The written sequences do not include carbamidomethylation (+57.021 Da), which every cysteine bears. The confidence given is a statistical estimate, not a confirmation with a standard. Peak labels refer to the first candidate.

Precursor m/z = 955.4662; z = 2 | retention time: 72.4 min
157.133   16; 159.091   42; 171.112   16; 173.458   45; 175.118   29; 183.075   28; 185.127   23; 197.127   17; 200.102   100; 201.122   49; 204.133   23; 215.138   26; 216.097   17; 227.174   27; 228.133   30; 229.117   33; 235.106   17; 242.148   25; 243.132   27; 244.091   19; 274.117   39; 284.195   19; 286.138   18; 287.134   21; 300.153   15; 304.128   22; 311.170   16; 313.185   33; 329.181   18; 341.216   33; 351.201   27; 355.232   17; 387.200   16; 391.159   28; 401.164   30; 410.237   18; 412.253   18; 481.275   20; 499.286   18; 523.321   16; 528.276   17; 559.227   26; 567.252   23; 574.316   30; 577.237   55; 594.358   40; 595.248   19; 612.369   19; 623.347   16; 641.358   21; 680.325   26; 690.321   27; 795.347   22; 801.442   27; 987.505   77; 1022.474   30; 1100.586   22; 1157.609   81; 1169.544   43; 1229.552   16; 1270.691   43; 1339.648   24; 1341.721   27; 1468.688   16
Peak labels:
- 204.133: y2 +GK
- 351.201: y3 +F
- 680.325: y6 +AEE
- 795.347: y7 +D
- 1022.474: y9 +NL
- 1169.544: y10 +F
- 1339.648: y12 +GL
- 1468.688: y13 +E
- 200.102: b2 +AQ
- 313.185: b3 +I
- 183.075: b2-NH3
- 300.153: internal-EGL
Best match: AQIEEGLFNLDAEEFGK
Conf.: confident, 99%
Other possibilities: none
Mods: none; Matched intensity: 21%; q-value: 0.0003; Measured neutral mass: 1908.918 Da

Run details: Sample conditions: organism: mouse gut microbiome with Escherichia coli spike-in; material: feces peptides spiked with E. coli peptides; treatment: 13C-labeled E. coli peptide spike-in; dose: 50 atom% 13C. Proteins were proteolysed with trypsin. These are HCD spectra acquired on Orbitrap Fusion.